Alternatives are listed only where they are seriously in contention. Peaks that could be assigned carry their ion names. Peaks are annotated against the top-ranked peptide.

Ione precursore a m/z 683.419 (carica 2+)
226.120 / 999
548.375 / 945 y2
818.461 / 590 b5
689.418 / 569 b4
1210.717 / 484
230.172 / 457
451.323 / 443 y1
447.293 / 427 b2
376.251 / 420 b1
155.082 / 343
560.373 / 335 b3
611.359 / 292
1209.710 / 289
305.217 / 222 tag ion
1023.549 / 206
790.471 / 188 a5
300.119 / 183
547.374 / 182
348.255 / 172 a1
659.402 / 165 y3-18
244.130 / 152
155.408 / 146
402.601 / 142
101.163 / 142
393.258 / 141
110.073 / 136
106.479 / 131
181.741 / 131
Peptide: (+304.21)-AALEEPK(+304.21)
Probability: 99%
Formula: C49[13C]14H106N10[15N]4O18
Theoretical neutral mass: 1364.8161 Da
Source protein: Ataxin 2 (Atxn2, F6U2C2)
Stretches of unproven order: none

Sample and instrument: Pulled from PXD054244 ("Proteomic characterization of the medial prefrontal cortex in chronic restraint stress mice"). Sample origin: Mus musculus. Protease for the digest: trypsin. Instrument: Orbitrap Fusion Lumos.